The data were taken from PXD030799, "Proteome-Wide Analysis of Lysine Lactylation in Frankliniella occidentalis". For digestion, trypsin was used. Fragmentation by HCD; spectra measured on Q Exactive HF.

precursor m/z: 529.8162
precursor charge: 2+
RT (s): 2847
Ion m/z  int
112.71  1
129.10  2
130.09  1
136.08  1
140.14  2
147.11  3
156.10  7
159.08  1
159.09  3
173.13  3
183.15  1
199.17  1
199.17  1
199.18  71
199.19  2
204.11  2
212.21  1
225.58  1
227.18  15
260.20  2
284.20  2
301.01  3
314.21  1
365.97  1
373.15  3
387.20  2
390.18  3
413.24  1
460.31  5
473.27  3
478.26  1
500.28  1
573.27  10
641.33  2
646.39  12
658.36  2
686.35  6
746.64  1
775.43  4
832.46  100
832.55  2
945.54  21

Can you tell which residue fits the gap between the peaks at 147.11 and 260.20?
Gap: 113.09 | Match: leucine or isoleucine (L/I) | Residue mass: 113.08

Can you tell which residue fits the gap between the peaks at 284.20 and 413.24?
The difference is 129.04, which corresponds to glutamate (E), residue mass 129.04.

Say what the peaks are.
147.11 (y1), 260.20 (y2), 460.31 (y3), 646.39 (y4), 775.43 (y5), 832.46 (y6), 945.54 (y7), 473.27 (y7++), 227.18 (b2), 284.20 (b3), 413.24 (b4), 129.10 (y1-H2O), 130.09 (y1-NH3), 199.18 (a2), 314.21 (internal K[+72.0211]L), 373.15 (internal GEW), 387.20 (internal WK[+72.0211]), 500.28 (internal WK[+72.0211]L), 573.27 (internal GEWK[+72.0211]), 159.09 (immonium W)

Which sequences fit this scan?
  IIGEWK[+72.0211]LK (probable)

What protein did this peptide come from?
Myosin heavy chain, muscle isoform X5 (LOC113201709, A0A9C6XQK9, Frankliniella occidentalis), residues 1458 to 1465; the same sequence is also encoded elsewhere (other genes: 1).

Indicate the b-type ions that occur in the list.
b2, b3 and b4.

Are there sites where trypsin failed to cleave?
The peptide contains none.